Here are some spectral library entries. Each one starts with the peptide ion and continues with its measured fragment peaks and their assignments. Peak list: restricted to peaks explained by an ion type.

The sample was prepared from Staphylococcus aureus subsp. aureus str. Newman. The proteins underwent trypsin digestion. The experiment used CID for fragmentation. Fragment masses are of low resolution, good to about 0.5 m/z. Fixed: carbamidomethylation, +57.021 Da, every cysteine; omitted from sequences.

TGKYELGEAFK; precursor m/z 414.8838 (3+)
147.13 30 y1
276.19 139 y5 2+ or y2-H2O
294.31 43 y2
323.78 184 y6-H2O 2+
332.76 704 y6 2+
337.77 139 b6-H2O 2+
346.74 385 b6 2+
365.25 236 y3
375.17 85 b7 2+
397.22 51 y7 2+
494.33 199 y4
495.24 37 y4 iso1
542.85 171 y9 2+
551.34 999 y5
552.35 236 y5 iso1
561.35 76 b5-H2O
571.46 691 y10 2+
579.29 293 b5
580.32 43 b5 iso1
664.46 107 y6
692.41 133 b6
Chance of being right: 0.99

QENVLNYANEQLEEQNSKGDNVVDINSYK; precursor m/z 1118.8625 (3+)
454.21 64 b4-NH3
624.38 85 y5
680.36 61 b6-H2O
739.48 91 y6
767.90 55 y14-H2O 2+
844.48 197 b7-NH3
905.54 168 y16 2+
970.31 185 y17 2+
1026.81 172 y18 2+
1090.84 46 y19 2+
1143.77 109 b20-H2O 2+
1152.72 69 b20 2+
1157.58 47 b10-H2O
1212.19 465 y21 2+
1223.67 146 y11
1248.01 569 y22 2+
1329.38 632 y23 2+
1357.23 84 b24-H2O 2+
1377.46 195 y24-H2O 2+ or y24-NH3 2+
1386.44 999 y24 2+
1442.97 826 y25 2+
1492.63 134 y26 2+
1514.34 66 b27-H2O 2+
1549.70 200 y27 2+
Chance of being right: 0.99

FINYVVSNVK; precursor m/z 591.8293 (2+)
233.22 148 a2
261.18 92 b2
375.15 137 b3
447.30 223 y4
510.36 128 a4
538.34 107 b4
546.36 380 y5
547.44 90 y5 iso1
583.02 999 parent-H2O 2+
645.45 334 y6
646.46 117 y6 iso1
736.56 118 b6
808.53 224 y7
809.54 75 y7 iso1
922.55 703 y8
923.59 309 y8 iso1
Chance of being right: 0.99